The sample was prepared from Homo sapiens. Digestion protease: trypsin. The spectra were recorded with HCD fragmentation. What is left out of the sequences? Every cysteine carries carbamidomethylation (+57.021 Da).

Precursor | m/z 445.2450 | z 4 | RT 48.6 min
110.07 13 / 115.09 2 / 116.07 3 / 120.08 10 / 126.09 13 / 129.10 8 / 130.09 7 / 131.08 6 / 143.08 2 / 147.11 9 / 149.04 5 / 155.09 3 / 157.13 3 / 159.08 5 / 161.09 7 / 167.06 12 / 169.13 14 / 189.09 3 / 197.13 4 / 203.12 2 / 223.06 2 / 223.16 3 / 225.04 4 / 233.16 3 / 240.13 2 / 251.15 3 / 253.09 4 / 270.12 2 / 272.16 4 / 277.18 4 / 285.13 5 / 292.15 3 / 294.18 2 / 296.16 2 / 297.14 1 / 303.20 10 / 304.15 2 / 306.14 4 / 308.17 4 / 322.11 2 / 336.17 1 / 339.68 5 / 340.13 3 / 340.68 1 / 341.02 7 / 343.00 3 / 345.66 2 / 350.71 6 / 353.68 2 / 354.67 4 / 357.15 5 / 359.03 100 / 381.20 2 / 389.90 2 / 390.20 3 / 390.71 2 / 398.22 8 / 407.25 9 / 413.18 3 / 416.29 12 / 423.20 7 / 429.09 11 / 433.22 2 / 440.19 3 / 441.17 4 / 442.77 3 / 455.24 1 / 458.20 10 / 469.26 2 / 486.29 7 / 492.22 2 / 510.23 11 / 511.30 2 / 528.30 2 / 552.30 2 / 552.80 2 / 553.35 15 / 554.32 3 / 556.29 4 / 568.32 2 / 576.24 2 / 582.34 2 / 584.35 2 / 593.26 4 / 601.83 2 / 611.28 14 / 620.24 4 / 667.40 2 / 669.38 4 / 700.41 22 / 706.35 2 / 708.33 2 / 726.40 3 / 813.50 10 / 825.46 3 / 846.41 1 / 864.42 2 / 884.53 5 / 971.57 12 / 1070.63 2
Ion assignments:
147.11 → y1 +K
303.20 → y3 +GV
416.29 → y4 +I
553.35 → y5 +H
277.18 → y5++
700.41 → y6 +F
350.71 → y6++
813.50 → y7 +L
407.25 → y7++
884.53 → y8 +A
442.77 → y8++
971.57 → y9 +S
486.29 → y9++
1070.63 → y10 +V
584.35 → y11++ +P
389.90 → y11+++
611.28 → b5
306.14 → b5++
708.33 → b6 +P
354.67 → b6++
129.10 → y1-H2O
130.09 → y1-NH3
593.26 → b5-H2O
297.14 → b5-H2O++
345.66 → b6-H2O++
116.07 → a1
272.16 → internal-SAL
308.17 → internal-HIG
322.11 → internal-SDH-H2O
340.13 → internal-SDH
398.22 → internal-LFH
455.24 → internal-FHIG
469.26 → internal-ALFH
511.30 → internal-LFHI
110.07 → H immonium
120.08 → F immonium
Peptide matches: {"(ac)-TSDHKPVSALFHIGVK": 0.80, "TSDHK(ac)PVSALFHIGVK": 0.20}
Same sequence; the site is what is uncertain.
Taxon: Homo sapiens; Measured neutral mass: 1776.951 Da